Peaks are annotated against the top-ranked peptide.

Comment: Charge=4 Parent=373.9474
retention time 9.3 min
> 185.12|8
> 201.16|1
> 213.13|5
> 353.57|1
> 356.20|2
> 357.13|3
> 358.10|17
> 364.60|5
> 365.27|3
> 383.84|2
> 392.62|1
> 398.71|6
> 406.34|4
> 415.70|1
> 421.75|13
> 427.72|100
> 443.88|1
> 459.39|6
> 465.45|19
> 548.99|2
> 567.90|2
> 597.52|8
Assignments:
a_2: 185.12
b_2: 213.13
y_11+++: 398.71
y_12-H2O+++: 421.75
y_12+++: 427.72
y_13+++: 465.45
y_11++: 597.52
Leading candidate: VISPSKDGATM[+15.9949]KDK (0.90)
Molecular formula: C62H109N17O23S; Calculated monoisotopic mass: 1491.7603 Da; Precursor mass error: +0.1 ppm; Cleavages seen: 3 of 13; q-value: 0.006; Order not fixed by the main ion series: P4-K14

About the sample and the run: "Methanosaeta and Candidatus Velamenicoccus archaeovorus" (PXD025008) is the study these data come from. Sample conditions: run type: fraction series; organism: Methanosaeta and Candidatus Velamenicoccus archaeovorus (enrichment culture); material: cells; medium: methanogenic medium with limonene as carbon source; fraction: gel slice 02. The proteins underwent trypsin digestion. Fragment spectra were generated by CID and measured on LTQ Orbitrap Velos. Fragment tolerance: 0.5 m/z.